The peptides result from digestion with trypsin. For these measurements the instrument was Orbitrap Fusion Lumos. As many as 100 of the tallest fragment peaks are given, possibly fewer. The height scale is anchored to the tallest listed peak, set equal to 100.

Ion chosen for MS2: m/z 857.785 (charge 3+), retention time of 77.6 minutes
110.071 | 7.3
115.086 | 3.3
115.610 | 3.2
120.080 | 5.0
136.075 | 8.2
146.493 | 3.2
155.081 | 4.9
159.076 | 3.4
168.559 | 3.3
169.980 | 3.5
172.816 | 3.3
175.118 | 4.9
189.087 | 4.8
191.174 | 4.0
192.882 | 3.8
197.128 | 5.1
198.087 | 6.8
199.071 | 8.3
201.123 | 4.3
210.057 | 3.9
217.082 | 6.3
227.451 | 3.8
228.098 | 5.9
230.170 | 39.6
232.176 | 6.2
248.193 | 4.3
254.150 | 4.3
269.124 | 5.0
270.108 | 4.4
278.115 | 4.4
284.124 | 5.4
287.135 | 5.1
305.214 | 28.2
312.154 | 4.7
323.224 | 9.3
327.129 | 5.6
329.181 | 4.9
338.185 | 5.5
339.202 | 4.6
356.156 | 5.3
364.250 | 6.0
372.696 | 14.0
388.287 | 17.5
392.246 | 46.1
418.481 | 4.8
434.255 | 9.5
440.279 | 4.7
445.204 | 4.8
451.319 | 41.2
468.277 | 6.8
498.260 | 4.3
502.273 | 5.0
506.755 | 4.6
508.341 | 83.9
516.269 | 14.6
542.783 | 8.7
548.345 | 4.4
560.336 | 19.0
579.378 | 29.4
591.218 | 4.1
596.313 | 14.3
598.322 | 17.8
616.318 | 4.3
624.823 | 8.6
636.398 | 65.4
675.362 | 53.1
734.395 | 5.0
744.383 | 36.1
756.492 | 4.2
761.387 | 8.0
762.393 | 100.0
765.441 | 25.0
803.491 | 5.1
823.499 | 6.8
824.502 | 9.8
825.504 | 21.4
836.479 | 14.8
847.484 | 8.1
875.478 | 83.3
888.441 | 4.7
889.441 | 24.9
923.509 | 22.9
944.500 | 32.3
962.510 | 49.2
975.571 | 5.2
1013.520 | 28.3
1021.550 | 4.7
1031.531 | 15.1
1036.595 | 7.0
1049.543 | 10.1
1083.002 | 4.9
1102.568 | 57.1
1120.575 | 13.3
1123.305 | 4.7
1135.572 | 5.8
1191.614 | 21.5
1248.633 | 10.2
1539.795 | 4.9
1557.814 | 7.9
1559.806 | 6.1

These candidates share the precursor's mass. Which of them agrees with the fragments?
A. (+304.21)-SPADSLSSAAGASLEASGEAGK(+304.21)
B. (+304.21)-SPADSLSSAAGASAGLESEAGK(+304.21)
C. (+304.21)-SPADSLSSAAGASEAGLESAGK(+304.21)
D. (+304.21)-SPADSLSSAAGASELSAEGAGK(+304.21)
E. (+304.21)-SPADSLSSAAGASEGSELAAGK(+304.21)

(+304.21)-SPADSLSSAAGASELSAEGAGK(+304.21), labeled D. Per candidate, the matched b and y ions number 15 for A, 13 for B, 14 for C, 18 for D and 14 for E.

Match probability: 0.99
Identified fragments:
  159.076 internal SA
  189.087 internal SE-CO
  199.071 internal SE-H2O
  201.123 internal SL
  217.082 internal SE
  284.124 internal PAD
  287.135 internal SAAG
  305.214 whole tag
  364.250 a1
  392.246 b1
  451.319 y1
  508.341 y2
  560.336 b3
  579.378 y3
  636.398 y4
  675.362 b4
  734.395 a5
  744.383 b5-H2O
  762.393 b5
  765.441 y5
  836.479 y6
  847.484 a6
  875.478 b6
  923.509 y7
  944.500 b7-H2O
  962.510 b7
  1021.550 a8
  1031.531 b8-H2O
  1036.595 y8
  1049.543 b8
  1102.568 b9-H2O
  1120.575 b9
  1191.614 b10
  1248.633 b11